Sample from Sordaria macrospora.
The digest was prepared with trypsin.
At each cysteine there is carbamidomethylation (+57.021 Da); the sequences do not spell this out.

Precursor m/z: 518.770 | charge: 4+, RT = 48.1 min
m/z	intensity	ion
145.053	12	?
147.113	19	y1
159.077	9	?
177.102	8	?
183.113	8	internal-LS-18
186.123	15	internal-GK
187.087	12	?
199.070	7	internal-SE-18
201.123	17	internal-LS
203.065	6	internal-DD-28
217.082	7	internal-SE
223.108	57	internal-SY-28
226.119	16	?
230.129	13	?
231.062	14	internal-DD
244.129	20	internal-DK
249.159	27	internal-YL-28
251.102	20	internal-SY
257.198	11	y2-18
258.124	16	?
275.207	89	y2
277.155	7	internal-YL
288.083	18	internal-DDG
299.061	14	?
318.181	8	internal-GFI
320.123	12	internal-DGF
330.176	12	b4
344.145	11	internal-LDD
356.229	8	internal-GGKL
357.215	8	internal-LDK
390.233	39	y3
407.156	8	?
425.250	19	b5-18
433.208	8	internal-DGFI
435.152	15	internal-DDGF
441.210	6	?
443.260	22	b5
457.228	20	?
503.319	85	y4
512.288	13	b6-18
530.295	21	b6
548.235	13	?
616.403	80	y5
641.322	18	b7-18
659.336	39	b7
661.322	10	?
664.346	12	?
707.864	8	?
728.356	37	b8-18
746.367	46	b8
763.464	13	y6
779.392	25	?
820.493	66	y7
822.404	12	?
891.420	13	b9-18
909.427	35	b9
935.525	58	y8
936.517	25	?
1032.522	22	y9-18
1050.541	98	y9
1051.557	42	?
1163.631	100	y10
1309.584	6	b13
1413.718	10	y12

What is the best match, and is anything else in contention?
SGGKLSESYLDDGFILDKK (very high, 99%)

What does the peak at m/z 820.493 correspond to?
The m/z 820.493 peak is y7, meaning the last 7 residues (GFILDKK), charge 1+.